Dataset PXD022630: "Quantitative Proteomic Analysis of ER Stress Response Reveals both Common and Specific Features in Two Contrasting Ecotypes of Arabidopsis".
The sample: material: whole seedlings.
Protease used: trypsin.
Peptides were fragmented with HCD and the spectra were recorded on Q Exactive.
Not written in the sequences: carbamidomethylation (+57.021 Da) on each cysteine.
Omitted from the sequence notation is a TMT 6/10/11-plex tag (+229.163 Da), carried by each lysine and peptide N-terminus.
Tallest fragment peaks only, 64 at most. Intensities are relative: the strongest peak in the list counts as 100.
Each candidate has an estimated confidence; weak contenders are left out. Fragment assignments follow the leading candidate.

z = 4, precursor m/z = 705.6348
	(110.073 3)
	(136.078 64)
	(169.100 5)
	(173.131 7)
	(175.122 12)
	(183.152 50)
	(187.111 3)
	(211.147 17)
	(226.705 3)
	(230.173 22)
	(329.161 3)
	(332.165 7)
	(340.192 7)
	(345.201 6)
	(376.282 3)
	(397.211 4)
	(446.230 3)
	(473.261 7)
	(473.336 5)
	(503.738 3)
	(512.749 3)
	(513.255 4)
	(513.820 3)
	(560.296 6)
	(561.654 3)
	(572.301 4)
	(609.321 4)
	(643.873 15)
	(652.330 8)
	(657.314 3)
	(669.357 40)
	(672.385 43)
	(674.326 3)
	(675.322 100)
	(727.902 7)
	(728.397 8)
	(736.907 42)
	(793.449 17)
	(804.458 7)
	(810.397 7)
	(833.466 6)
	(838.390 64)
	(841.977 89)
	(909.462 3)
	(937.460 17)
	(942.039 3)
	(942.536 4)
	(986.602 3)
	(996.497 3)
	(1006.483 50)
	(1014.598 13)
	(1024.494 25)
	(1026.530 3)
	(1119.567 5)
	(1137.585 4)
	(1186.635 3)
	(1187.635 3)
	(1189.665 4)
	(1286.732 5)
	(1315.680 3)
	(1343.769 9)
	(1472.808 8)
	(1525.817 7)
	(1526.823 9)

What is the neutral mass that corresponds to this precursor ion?
Evaluating 4 × (m/z − 1.00728) gives 2818.510 Da.

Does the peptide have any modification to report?
No, there is none to report.

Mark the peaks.
- 175.122: y1
- 572.301: y4
- 669.357: y5
- 1286.732: y8
- 643.873: y8²⁺
- 1343.769: y9
- 672.385: y9²⁺
- 1472.808: y10
- 736.907: y10²⁺
- 793.449: y11²⁺
- 841.977: y12²⁺
- 561.654: y12³⁺
- 942.039: y14²⁺
- 345.201: b1
- 473.261: b2
- 560.296: b3
- 675.322: b4
- 838.390: b5
- 937.460: b6
- 1024.494: b7
- 1137.585: b8
- 652.330: y5-NH3
- 727.902: y10-H2O²⁺
- 728.397: y10-NH3²⁺
- 833.466: y12-NH3²⁺
- 657.314: b4-H2O
- 1006.483: b7-H2O
- 1119.567: b8-H2O
- 810.397: a5
- 909.462: a6
- 996.497: a7
- 169.100: internal-VS-H2O
- 183.152: internal-IP-CO
- 187.111: internal-VS
- 211.147: internal-IP
- 340.192: internal-PIE
- 397.211: internal-PIEG
- 110.073: Imm-H
- 136.078: Imm-Y
- 230.173: whole tag
- 942.536: y14²⁺+i

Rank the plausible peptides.
- DQSDYVSIPIEGPYKPPHYR [0.99]

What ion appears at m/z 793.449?
Ion: y11²⁺. m/z: 793.449. Corresponds to the last 11 residues (IEGPYKPPHYR), charge 2+.

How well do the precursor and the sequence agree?
m/z (calc) = 705.6247; error = +14.4 ppm.

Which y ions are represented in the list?
y1, y4, y5, y8, y9, y10, y11, y12 and y14.